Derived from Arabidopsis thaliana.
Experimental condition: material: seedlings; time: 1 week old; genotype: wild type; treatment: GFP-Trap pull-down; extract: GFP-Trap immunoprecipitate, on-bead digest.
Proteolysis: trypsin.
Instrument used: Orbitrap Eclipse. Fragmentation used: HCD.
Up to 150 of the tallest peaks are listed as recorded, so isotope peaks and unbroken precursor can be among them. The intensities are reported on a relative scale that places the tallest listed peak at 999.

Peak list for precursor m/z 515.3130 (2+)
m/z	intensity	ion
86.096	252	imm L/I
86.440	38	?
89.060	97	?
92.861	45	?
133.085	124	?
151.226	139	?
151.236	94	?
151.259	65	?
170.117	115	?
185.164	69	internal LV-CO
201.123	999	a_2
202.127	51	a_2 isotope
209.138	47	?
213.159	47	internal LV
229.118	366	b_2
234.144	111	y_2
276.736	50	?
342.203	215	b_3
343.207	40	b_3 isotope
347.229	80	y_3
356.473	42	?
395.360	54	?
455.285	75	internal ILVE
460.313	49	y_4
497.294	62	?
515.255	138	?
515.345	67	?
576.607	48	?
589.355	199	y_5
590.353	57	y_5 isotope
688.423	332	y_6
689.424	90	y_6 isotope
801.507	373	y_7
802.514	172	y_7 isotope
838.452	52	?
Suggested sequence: DILVELLSK
Confidence: 0.99
Other contenders: none
Modified residues: none | Stretches of unproven order: D1-I2, S8-K9